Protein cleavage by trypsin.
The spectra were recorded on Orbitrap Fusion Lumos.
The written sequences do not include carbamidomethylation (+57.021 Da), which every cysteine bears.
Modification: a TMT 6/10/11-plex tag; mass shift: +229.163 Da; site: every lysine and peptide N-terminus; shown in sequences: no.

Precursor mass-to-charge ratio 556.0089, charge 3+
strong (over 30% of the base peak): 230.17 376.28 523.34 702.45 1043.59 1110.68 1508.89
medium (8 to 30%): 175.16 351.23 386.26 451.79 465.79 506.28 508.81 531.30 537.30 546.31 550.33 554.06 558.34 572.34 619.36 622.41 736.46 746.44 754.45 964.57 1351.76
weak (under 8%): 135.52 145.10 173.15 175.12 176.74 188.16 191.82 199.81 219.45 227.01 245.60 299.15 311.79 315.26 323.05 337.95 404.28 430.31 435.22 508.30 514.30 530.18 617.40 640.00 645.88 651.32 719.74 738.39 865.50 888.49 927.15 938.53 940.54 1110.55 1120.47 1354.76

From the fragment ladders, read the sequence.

A precursor at m/z 556.0089 with charge 3+ means a neutral mass of 1665.005 Da.

y series read C-terminus first; origin at water plus a proton (19.018):
y1 376.28: +357.26 = K(+229.16)
y2 523.34: +147.06 = F
y3 622.41: +99.07 = V
y4 736.46: +114.05 = N
y5 865.50: +129.04 = E
y6 964.57: +99.07 = V
From the last y ion to the intact peptide (MH+): 701.44 = a gap that may be D + K(+229.16), after taking off the terminal +229.16 (this step gives no order)

These singly charged ions give only part of the sequence: <701.44>VENVFK.

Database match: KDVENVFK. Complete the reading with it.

The gap of 701.44 is [+229.1629]-K[+229.1629]D, calculated 701.448.
Whole peptide: calculated 1665.007 Da, measured 1665.005.

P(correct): 99%
Fragment matches: 230.17: cleaved tag; 376.28: y1; 465.79: b4++; 514.30: b5-NH3++; 523.34: y2; 550.33: precursor-NH3+++; 572.34: b6++; 622.41: y3; 645.88: b7++; 702.45: b2; 736.46: y4; 865.50: y5; 964.57: y6